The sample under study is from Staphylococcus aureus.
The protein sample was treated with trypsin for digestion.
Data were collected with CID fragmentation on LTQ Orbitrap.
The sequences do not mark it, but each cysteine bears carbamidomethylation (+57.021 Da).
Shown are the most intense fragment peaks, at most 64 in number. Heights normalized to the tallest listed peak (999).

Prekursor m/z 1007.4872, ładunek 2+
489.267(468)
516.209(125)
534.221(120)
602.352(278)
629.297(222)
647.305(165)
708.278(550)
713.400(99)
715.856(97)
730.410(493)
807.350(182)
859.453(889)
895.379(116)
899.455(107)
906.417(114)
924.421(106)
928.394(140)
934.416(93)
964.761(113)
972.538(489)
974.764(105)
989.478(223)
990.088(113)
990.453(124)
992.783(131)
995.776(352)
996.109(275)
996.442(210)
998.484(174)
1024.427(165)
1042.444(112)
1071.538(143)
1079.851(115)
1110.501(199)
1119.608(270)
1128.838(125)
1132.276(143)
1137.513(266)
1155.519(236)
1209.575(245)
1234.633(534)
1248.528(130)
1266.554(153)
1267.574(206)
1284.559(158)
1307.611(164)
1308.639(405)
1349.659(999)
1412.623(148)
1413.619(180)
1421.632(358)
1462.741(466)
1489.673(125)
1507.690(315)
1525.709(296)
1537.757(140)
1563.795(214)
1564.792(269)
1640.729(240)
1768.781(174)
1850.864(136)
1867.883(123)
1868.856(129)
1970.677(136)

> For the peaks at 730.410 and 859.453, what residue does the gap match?
The separation is 129.043, consistent with glutamate (E) at residue mass 129.043.

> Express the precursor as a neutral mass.
2012.960 Da. Working: subtract the proton mass 1.00728 from the m/z, then multiply by 2.

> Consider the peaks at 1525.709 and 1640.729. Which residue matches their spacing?
The distance between the peaks is 115.020, which fits the residue mass of aspartate (D), 115.027.

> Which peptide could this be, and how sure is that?
ESSFTLDDFLEQLDQVK (confidence 0.99)

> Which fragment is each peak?
489.267 y4; 534.221 b5-H2O; 602.352 y5; 647.305 b6-H2O; 730.410 y6; 859.453 y7; 899.455 y15(2+); 972.538 y8; 998.484 precursor-H2O(2+); 1024.427 b9-H2O; 1042.444 b9; 1119.608 y9; 1137.513 b10-H2O; 1155.519 b10; 1234.633 y10; 1266.554 b11-H2O; 1284.559 b11; 1349.659 y11; 1412.623 b12; 1413.619 b12+i; 1462.741 y12; 1507.690 b13-H2O; 1525.709 b13; 1563.795 y13; 1564.792 y13+i; 1640.729 b14; 1768.781 b15

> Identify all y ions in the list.
y4, y5, y6, y7, y8, y9, y10, y11, y12, y13 and y15.

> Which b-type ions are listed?
b9, b10, b11, b12, b13, b14 and b15.